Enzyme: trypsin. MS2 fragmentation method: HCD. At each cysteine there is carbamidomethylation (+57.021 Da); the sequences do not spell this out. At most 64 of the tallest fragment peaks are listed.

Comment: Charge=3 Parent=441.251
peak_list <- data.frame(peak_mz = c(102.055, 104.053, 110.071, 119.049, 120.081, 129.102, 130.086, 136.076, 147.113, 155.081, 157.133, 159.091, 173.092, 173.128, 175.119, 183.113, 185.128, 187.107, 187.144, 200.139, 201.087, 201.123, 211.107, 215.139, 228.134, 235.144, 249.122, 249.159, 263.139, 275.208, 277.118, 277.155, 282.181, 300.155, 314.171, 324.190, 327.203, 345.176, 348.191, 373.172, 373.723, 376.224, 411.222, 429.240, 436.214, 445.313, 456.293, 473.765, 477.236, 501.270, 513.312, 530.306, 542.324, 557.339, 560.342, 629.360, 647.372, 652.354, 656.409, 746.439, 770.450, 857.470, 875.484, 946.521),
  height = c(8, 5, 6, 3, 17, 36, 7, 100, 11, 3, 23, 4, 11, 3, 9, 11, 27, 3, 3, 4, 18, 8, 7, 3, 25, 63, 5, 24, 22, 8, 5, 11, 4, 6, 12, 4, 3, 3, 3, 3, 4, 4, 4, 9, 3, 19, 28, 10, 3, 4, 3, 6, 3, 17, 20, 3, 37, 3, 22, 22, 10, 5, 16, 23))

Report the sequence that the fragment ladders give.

The precursor's neutral mass is 1320.731 Da, given m/z 441.251 and charge 3+.

y ladder (C-terminus first), start = water + proton (19.018):
y1 147.113: +128.095 = K
y2 275.208: +128.095 = K
y4 445.313: +170.105 = maybe A + V, or G + L/I; order not shown
y5 560.342: +115.029 = perhaps D
y6 647.372: +87.030 = S
y7 746.439: +99.067 = V
y8 875.484: +129.045 = E
y9 946.521: +71.037 = A
Gap from the last y ion to MH+: 375.22 = an unresolved gap

b ladder, read from the N-terminal end, beginning with a proton (1.007):
b2 263.139: +262.132 = maybe V + Y; order not shown
b3 376.224: +113.085 = L/I

Putting the steps together: [262.132]LAEVS[115.029][170.105]KK. This is not a full sequence. L stands for leucine or isoleucine, which have the same mass.

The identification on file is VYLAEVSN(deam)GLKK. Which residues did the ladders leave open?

VY weighs 262.132, for the gap of 262.132.
N(deam) weighs 115.027, for the gap of 115.029.
GL weighs 170.106, for the gap of 170.105.
Peptide mass: 1320.729 Da (calculated).

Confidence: 99%
Peak annotations:
136.076  immonium Y
235.144  a2
647.372  y6
129.102  y1-H2O
185.128  int(LA)
249.159  int(YL-CO)
946.521  y9
157.133  int(LA-CO)
263.139  b2
746.439  y7
560.342  y5
445.313  y4
201.087  int(AE)
875.484  y8
314.171  int(LAE)
277.155  int(YL)
147.113  y1
173.092  int(AE-CO)
473.765  y9²⁺
429.240  y8-H2O²⁺
275.208  y2
102.055  immonium E
130.086  y1-NH3
530.306  y10²⁺
300.155  int(AEV)
857.470  y8-H2O
376.224  b3
373.723  y7²⁺
324.190  y6²⁺
629.360  y6-H2O
348.191  int(YLA)
477.236  int(YLAE)
187.107  int(VS)
373.172  int(SN(deam)GL)